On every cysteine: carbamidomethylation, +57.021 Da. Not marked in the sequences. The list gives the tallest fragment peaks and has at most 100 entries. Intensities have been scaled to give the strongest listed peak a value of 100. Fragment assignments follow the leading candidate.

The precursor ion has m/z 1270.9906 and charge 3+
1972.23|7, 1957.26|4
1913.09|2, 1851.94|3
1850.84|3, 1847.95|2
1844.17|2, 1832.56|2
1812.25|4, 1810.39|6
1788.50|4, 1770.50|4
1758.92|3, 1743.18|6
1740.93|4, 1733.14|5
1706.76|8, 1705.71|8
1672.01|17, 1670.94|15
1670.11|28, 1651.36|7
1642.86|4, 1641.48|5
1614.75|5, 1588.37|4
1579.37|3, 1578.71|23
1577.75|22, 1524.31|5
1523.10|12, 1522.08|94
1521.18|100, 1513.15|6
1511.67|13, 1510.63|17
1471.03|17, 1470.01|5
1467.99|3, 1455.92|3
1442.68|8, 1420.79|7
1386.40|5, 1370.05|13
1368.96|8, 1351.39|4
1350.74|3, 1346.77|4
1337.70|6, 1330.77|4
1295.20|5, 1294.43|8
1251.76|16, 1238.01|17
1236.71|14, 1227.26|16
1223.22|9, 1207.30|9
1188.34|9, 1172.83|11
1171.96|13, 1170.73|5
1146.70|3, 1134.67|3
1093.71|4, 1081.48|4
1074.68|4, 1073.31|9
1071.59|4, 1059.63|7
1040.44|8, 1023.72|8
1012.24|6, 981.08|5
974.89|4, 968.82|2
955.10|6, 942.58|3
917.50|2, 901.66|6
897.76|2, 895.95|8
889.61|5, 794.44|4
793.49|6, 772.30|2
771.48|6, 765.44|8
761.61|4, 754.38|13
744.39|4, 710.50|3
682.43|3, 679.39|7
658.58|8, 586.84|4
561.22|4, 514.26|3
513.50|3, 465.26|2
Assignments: 679.39 -> y6, 754.38 -> b8-NH3, 771.48 -> b8, 772.30 -> b8 isotope, 1040.44 -> b11, 1073.31 -> y21²⁺, 1170.73 -> y11, 1171.96 -> b24²⁺, 1238.01 -> y24²⁺, 1294.43 -> y25²⁺, 1337.70 -> b14, 1368.96 -> y13, 1370.05 -> b28²⁺, 1386.40 -> y27²⁺, 1521.18 -> y30²⁺, 1577.75 -> y31²⁺, 1641.48 -> y32²⁺, 1670.11 -> y33²⁺, 1705.71 -> y34²⁺, 1740.93 -> y35²⁺
Likeliest peptide: AMQAAGQIPATALLPTMTPDGLAVTPTPVPVVGSQMTR, carrying a sodium ion in place of a proton (+21.982 Da) at an undetermined site (40%)

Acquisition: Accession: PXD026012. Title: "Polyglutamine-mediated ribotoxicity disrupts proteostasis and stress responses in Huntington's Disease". The study's record names Homo sapiens and Mus musculus. Conditions of this sample: method: CID, ion trap MS/MS peak list (MaxQuant). Cleaved with trypsin. Fragments were measured at unit resolution, so match them within 0.5 m/z.